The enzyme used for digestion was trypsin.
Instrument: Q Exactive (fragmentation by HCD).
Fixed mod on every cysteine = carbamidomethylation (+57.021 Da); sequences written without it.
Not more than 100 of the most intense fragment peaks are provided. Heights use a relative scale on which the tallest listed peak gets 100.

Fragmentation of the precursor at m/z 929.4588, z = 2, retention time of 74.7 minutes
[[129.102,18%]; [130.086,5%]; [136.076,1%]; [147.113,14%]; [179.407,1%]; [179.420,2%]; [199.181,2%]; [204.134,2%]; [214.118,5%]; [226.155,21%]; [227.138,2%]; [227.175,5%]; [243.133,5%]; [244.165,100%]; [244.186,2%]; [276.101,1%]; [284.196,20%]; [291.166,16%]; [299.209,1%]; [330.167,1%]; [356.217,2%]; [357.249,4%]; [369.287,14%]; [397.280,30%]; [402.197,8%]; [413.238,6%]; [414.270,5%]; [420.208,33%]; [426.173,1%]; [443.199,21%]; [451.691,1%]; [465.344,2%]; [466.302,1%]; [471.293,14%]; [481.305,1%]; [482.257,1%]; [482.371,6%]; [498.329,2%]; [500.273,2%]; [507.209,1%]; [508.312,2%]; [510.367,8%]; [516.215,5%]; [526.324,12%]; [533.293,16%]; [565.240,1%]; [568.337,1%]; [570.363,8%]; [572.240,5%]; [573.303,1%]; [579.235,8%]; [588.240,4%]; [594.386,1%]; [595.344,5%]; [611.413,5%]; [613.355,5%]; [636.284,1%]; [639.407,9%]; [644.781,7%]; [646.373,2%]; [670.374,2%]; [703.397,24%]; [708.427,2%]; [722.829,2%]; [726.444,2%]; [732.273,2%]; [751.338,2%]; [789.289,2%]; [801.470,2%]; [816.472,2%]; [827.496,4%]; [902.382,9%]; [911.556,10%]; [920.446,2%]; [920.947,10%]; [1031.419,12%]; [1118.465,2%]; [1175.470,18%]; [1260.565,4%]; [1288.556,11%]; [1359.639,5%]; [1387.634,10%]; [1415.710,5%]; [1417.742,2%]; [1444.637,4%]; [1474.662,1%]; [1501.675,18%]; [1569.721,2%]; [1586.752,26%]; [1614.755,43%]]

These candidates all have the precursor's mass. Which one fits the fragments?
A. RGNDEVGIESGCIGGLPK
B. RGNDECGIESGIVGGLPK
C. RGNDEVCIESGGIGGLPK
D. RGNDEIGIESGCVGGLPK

The peptide is RGNDECGIESGIVGGLPK (B). Matched b and y fragment ions: 14 for A, 26 for B, 14 for C and 17 for D.

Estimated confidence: confident
Matched peaks: y1+ 147.113 | y2+ 244.165 | y3+ 357.249 | y4+ 414.270 | y5+ 471.293 | y6+ 570.363 | y9+ 827.496 | y14+ 1415.710 | b4+ 443.199 | b5+ 572.240 | b6+ 732.273 | b7+ 789.289 | b8+ 902.382 | b9+ 1031.419 | b9++ 516.215 | b10+ 1118.465 | b11+ 1175.470 | b11++ 588.240 | b12+ 1288.556 | b12++ 644.781 | b13+ 1387.634 | b14+ 1444.637 | b14++ 722.829 | b15+ 1501.675 | b15++ 751.338 | b16+ 1614.755 | y1-H2O+ 129.102 | y1-NH3+ 130.086 | y2-H2O+ 226.155 | y2-NH3+ 227.138 | b4-NH3+ 426.173 | b9-H2O++ 507.209 | b11-H2O++ 579.235 | a12+ 1260.565 | a13+ 1359.639 | a16+ 1586.752 | parent-H2O++ 920.446 | parent-NH3++ 920.947 | int(VGG) 214.118 | int(IE) 243.133 | int(IES) 330.167